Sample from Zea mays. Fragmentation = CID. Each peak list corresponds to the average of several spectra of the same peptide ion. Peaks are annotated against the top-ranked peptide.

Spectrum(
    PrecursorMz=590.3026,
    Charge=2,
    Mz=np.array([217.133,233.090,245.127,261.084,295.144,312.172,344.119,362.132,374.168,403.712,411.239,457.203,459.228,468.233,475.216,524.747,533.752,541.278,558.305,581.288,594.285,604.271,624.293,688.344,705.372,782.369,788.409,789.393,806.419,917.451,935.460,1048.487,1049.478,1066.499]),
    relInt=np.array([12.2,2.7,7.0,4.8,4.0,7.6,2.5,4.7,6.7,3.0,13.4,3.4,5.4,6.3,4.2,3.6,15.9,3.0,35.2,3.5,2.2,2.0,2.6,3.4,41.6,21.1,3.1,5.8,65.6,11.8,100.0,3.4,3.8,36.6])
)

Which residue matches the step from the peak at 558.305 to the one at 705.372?
A residue mass of 147.068, that of phenylalanine (F), matches the observed gap of 147.067.

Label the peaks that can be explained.
y2 +HR (312.172); y3 +V (411.239); y4 +F (558.305); y5 +F (705.372); y6 +T (806.419); y6^2+ (403.712); y7 +E (935.460); y7^2+ (468.233); y8 +M (1066.499); y8^2+ (533.752); b2 +IM (245.127); b3 +E (374.168); b4 +T (475.216); y2-NH3 (295.144); y4-NH3 (541.278); y5-NH3 (688.344); y6-H2O (788.409); y6-NH3 (789.393); y7-H2O (917.451); y7-H2O^2+ (459.228); y8-H2O (1048.487); y8-NH3 (1049.478); y8-H2O^2+ (524.747); b4-H2O (457.203); b5-H2O (604.271); a2 (217.133); prec-H2O^2+ (581.288); internal ME-CO (233.090); internal ME (261.084); internal MET-H2O (344.119); internal MET (362.132)

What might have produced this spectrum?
{"IMETFFVHR": "confident, 99%"}